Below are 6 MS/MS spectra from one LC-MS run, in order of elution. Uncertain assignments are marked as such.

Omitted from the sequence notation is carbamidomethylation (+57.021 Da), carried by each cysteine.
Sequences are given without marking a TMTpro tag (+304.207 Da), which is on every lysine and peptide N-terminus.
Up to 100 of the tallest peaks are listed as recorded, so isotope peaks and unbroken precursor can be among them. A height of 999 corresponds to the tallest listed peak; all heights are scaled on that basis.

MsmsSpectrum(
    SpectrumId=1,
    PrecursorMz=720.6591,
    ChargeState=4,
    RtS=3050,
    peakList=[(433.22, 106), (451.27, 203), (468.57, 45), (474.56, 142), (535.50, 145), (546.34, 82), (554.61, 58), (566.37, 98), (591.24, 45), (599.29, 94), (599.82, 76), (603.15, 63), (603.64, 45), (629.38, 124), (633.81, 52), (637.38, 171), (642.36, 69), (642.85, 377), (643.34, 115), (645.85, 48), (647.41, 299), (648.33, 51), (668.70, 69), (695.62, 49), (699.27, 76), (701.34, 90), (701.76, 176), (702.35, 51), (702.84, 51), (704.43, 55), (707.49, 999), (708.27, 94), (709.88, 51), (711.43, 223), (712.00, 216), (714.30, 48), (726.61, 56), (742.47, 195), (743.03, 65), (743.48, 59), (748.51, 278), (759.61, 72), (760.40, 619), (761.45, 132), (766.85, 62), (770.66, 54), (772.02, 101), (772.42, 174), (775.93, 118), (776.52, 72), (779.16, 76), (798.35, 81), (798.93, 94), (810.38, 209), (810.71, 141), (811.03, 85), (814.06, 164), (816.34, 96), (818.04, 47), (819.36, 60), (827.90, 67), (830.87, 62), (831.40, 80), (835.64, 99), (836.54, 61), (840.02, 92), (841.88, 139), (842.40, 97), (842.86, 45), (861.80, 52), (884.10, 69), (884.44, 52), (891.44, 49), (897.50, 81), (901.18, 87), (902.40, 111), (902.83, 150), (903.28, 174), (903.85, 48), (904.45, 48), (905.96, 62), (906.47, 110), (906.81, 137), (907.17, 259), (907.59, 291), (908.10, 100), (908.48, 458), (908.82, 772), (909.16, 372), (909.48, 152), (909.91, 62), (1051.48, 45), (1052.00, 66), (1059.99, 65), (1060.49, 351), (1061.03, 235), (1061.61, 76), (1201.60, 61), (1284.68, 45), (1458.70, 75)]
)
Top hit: QITIPSQEQEHSQKAN(deam)K [very strong, 98%]
Modified residues: deamidation on N16
Calculated monoisotopic mass: 2878.5970 Da
Observed mass: 2878.607 Da
Annotated peaks: 433.22 b1, 451.27 y1, 535.50 y4^2, 546.34 b2, 566.37 y2, 629.38 b3-18, 637.38 y3, 642.85 y6^2, 647.41 b3, 648.33 b3+i, 707.49 y13^3, 711.43 y7^2, 742.47 b4-18, 748.51 b14^3, 760.40 b4, 761.45 b4+i, 772.42 b15^3, 775.93 y8^2, 798.35 b11^2, 840.02 y9^2, 841.88 b12^2, 905.96 b13^2, 1060.49 y13^2, 1201.60 b8, 1284.68 y6, 1458.70 b10

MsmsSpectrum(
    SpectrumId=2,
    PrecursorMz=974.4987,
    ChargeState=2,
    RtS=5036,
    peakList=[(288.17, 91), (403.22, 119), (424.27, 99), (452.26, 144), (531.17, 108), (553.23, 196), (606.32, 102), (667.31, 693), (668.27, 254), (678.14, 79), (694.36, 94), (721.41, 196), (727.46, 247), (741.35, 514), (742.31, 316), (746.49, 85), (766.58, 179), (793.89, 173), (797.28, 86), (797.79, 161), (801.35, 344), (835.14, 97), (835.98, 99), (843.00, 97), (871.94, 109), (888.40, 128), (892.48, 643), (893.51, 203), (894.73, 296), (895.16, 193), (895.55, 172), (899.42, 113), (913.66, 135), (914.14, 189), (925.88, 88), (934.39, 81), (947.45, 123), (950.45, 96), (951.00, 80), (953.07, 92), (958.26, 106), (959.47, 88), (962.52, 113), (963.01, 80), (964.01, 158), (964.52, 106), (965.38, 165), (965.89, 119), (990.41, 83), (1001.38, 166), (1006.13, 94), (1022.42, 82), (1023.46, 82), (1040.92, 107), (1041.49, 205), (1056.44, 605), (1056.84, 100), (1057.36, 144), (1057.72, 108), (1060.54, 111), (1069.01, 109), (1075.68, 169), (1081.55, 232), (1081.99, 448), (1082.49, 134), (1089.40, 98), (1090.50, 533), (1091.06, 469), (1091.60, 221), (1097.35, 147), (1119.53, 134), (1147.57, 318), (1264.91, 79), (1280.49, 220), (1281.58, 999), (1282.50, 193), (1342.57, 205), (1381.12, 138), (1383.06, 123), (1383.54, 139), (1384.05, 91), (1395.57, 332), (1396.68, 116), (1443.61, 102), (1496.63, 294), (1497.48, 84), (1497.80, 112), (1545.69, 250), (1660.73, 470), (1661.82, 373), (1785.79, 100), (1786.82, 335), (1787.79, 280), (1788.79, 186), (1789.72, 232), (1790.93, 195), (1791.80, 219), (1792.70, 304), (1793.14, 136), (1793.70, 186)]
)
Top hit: FTNPQPASPWDN(deam)LR [very strong, 99%]
Modified residues: deamidation on N12
Calculated monoisotopic mass: 1946.9811 Da
Observed mass: 1946.983 Da
Annotated peaks: 288.17 y2, 403.22 y3, 424.27 a1, 452.26 b1, 553.23 b2, 667.31 b3, 668.27 b3+i, 801.35 y6, 888.40 y7, 892.48 b5, 893.51 b5+i, 965.38 prec-18^2, 1056.44 y9, 1060.54 b7, 1119.53 a8, 1147.57 b8, 1281.58 y11, 1282.50 y11+i, 1395.57 y12, 1396.68 y12+i, 1496.63 y13, 1497.48 y13+i, 1545.69 b11, 1660.73 b12, 1661.82 b12+i

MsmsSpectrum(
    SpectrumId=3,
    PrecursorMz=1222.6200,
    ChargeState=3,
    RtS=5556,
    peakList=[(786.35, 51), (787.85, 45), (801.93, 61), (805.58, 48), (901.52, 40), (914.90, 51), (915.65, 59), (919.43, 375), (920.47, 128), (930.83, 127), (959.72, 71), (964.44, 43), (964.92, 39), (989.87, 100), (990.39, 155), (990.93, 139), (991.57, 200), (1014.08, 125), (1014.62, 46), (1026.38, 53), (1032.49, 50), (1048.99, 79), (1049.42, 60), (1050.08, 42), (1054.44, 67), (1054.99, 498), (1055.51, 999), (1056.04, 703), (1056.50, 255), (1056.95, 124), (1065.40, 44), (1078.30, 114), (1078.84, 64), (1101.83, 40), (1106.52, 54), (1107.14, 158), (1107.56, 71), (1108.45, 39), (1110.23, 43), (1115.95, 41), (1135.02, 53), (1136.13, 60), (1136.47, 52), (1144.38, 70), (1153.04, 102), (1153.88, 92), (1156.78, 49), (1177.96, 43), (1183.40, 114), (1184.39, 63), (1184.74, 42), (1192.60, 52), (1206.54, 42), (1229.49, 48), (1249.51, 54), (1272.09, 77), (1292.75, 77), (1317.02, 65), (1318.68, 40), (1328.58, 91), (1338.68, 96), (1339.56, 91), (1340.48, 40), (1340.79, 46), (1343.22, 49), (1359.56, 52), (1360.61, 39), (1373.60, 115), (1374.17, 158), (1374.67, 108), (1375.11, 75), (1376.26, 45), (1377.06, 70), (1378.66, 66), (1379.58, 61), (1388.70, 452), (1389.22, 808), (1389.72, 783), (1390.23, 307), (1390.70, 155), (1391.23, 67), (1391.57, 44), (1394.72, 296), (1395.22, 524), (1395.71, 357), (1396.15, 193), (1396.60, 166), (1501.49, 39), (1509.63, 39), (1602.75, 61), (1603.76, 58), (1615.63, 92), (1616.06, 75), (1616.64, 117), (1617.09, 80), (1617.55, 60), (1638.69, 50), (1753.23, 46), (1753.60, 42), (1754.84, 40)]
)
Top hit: DTNKYEGWPEVVEMEGCIPQKQD as its M+1 isotope [strong, 90%]
Modified residues: only the fixed ones
Calculated monoisotopic mass: 3663.8371 Da
Observed mass: 3664.838 Da (M+1 peak)
Annotated peaks: 901.52 y5-18, 919.43 y5, 920.47 y5+i, 1014.08 b12^2, 1192.60 y7, 1249.51 y8, 1373.60 b18^2, 1378.66 y9, 1379.58 y9+i, 1509.63 y10, 1602.75 b8, 1603.76 b8+i, 1638.69 y11

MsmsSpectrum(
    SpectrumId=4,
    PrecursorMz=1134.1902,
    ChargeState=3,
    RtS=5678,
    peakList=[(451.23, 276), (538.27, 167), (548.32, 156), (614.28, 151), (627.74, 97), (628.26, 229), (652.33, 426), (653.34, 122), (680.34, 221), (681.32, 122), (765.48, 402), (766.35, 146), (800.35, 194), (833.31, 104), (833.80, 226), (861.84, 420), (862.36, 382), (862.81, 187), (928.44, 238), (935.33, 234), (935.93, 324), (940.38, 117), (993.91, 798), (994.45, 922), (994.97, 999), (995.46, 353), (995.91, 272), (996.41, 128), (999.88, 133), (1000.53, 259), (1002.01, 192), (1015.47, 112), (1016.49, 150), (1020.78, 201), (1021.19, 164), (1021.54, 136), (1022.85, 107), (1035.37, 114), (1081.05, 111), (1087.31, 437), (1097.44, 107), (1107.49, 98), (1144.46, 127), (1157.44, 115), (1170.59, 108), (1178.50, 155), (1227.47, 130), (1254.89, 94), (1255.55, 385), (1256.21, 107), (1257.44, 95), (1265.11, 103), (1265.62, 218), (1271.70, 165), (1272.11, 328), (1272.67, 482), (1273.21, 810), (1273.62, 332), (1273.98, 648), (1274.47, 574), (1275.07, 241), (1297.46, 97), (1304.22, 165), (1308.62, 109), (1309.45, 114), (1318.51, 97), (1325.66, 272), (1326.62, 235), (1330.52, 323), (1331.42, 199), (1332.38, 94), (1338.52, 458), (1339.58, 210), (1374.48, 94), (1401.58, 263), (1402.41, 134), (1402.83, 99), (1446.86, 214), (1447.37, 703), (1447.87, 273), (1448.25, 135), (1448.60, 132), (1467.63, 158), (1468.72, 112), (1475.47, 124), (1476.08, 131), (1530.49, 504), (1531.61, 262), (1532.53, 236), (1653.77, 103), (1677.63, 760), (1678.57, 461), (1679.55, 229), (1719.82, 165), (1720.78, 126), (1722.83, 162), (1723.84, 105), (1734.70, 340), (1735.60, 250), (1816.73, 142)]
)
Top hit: QCMDTFGGEAEFGPTECYSYLNSK as its M+1 isotope [very strong, 99%]
Modified residues: only the fixed ones
Calculated monoisotopic mass: 3398.5391 Da
Observed mass: 3399.549 Da (M+1 peak)
Annotated peaks: 451.23 y1, 538.27 y2, 652.33 y3, 653.34 y3+i, 765.48 y4, 766.35 y4+i, 833.31 y11^2, 861.84 y12^2, 928.44 y5, 935.93 y13^2, 940.38 b5, 999.88 y14^2, 1015.47 y6, 1035.37 y15^2, 1087.31 b6, 1144.46 b7, 1157.44 y18^2, 1178.50 y7, 1227.47 b19-18^2, 1318.51 b20^2, 1330.52 b9, 1331.42 b9+i, 1338.52 y8 or y21^2, 1374.48 b21^2, 1401.58 b10, 1402.41 b10+i, 1467.63 y9, 1468.72 y9+i, 1530.49 b11, 1531.61 b11+i, 1677.63 b12, 1678.57 b12+i, 1722.83 y12, 1723.84 y12+i, 1734.70 b13, 1735.60 b13+i

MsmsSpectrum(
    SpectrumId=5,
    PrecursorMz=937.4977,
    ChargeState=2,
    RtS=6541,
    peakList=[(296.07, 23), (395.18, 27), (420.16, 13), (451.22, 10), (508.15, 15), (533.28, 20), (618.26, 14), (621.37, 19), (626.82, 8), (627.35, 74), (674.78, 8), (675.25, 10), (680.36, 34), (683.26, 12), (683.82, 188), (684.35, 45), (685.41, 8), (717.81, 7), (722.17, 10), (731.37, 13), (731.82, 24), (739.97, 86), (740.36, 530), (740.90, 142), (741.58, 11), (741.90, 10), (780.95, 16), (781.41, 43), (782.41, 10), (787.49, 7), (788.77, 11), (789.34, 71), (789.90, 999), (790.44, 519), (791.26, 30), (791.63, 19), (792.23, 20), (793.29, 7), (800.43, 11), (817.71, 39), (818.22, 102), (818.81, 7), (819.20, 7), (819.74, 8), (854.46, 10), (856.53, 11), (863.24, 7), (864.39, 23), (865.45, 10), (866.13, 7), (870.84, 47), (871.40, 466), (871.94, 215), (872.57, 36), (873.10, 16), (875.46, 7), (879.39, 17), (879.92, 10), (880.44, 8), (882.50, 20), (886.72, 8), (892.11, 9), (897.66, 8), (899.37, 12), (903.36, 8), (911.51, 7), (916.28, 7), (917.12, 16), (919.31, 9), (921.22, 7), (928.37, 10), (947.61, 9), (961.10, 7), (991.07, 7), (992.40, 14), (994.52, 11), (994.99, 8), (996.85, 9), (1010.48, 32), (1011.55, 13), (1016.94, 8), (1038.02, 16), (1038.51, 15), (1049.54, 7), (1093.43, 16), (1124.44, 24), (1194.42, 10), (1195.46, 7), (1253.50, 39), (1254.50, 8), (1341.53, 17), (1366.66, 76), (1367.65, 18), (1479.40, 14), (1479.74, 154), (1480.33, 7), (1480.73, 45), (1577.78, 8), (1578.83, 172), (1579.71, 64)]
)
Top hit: DIFTTQNELLVYN [strong, 90%]
Modified residues: only the fixed ones
Calculated monoisotopic mass: 1872.9794 Da
Observed mass: 1872.981 Da
Specificity: one end was not made by the enzyme
Annotated peaks: 296.07 y2, 395.18 y3, 533.28 b2, 680.36 b3, 781.41 b4, 782.41 b4+i, 882.50 b5, 1010.48 b6, 1011.55 b6+i, 1124.44 b7, 1253.50 b8, 1254.50 b8+i, 1366.66 b9, 1367.65 b9+i, 1479.74 b10, 1578.83 b11, 1579.71 b11+i

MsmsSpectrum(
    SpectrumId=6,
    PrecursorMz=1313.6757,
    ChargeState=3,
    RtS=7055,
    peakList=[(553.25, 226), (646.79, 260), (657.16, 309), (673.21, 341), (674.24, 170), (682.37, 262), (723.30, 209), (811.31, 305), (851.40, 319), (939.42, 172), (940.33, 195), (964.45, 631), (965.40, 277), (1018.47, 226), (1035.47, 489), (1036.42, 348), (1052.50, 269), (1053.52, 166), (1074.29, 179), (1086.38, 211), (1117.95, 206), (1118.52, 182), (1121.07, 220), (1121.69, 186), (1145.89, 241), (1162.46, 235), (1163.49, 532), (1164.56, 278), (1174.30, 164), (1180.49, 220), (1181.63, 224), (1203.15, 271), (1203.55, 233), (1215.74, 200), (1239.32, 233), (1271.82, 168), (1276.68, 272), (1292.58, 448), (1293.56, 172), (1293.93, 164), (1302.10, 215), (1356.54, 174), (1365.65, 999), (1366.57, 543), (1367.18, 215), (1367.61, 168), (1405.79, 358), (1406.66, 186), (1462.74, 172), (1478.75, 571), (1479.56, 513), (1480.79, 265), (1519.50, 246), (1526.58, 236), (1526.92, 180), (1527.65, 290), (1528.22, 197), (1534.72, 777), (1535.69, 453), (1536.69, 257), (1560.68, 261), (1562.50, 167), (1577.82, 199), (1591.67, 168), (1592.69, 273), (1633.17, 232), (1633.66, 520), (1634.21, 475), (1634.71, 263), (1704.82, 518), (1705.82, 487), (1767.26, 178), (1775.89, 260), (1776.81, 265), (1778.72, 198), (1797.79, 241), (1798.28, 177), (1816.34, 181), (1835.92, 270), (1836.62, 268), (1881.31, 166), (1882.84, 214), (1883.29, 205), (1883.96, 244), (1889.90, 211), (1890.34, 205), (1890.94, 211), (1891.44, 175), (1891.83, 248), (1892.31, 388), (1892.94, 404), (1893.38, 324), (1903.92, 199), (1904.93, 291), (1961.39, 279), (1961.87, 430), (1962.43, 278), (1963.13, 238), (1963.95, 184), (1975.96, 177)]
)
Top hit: TSTEQLAQELEGLAQ(deam)AQGNSVLGQQLQEEAHGLR [weak, 45%] or TSTEQLAQELEGLAQAQ(deam)GNSVLGQQLQEEAHGLR [very weak, 25%] or TSTEQLAQELEGLAQAQGN(deam)SVLGQQLQEEAHGLR [very weak, 15%] or TSTEQLAQELEGLAQAQGNSVLGQQLQ(deam)EEAHGLR [very weak, 5%]
Observed mass: 3938.005 Da
Annotated peaks for the leading candidate: 553.25 y5, 682.37 y6, 723.30 b4, 811.31 y7, 851.40 b5, 939.42 y8, 964.45 b6, 965.40 b6+i, 1018.47 b7-17 or y19^2, 1035.47 b7, 1036.42 b7+i, 1052.50 y9, 1053.52 y9+i, 1117.95 y21^2, 1163.49 b8, 1164.56 b8+i, 1180.49 y10, 1181.63 b20^2, 1203.15 y23^2, 1292.58 b9, 1293.56 b9+i, 1365.65 y12, 1366.57 y12+i, 1405.79 b10, 1406.66 b10+i, 1478.75 y13, 1479.56 y13+i, 1534.72 b11, 1535.69 b11+i, 1577.82 y14, 1591.67 b12, 1704.82 b13, 1705.82 b13+i, 1767.26 y33^2, 1775.89 b14, 1776.81 b14+i, 1778.72 y16, 1797.79 b31^2, 1835.92 y17, 1882.84 b33^2, 1904.93 b15, 1975.96 b16

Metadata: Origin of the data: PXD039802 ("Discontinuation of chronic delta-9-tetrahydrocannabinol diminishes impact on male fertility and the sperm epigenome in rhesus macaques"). The origin of the sample is Macaca mulatta. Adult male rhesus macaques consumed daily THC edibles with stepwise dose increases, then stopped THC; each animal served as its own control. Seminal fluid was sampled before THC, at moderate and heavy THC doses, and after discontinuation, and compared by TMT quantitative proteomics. Experimental condition: run type: fraction series; material: seminal fluid; mixed conditions: pre-THC, moderate THC, heavy THC and post-discontinuation samples plus pooled reference. Enzyme used for proteolysis: trypsin. Measurements were performed with Orbitrap Fusion as the instrument. Low-resolution MS/MS; allow 0.5 m/z on fragment masses.